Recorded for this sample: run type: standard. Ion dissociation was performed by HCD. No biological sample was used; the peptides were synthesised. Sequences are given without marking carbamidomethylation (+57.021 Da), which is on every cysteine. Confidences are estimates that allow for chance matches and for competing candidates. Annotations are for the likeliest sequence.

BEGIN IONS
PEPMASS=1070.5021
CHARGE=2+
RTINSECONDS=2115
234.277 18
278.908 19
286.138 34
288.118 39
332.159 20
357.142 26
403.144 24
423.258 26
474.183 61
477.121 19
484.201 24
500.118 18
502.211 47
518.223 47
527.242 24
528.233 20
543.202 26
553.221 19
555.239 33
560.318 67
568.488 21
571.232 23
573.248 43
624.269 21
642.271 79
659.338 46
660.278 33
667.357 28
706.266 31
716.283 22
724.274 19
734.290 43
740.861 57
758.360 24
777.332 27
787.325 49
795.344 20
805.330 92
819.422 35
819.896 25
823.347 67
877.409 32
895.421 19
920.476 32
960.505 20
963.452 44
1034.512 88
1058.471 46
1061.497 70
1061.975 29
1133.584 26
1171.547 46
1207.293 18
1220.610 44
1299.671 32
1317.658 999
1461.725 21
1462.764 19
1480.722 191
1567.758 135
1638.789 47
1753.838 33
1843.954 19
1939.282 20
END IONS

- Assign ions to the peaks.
  - 423.258: y3 +YLK
- 560.318: y4 +H
- 819.422: y6 +CV
- 920.476: y7 +T
- 1034.512: y8 +N
- 1133.584: y9 +V
- 1220.610: y10 +S
- 1317.658: y11 +P
- 659.338: y11++
- 1480.722: y12 +Y
- 740.861: y12++
- 1567.758: y13 +S
- 1638.789: y14 +A
- 819.896: y14++
- 1753.838: y15 +D
- 877.409: y15++
- 963.452: y17++ +AT
- 286.138: b3 +VDA
- 502.211: b5 +TD
- 573.248: b6 +A
- 660.278: b7 +S
- 823.347: b8 +Y
- 1299.671: y11-H2O
- 484.201: b5-H2O
- 555.239: b6-H2O
- 642.271: b7-H2O
- 805.330: b8-H2O
- 1061.497: precursor-H2O++
- 1061.975: precursor-NH3++
- 288.118: DAT internal
- 403.144: DATD internal

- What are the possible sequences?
  1. VDATDASYPSVNTCVHYLK: 0.99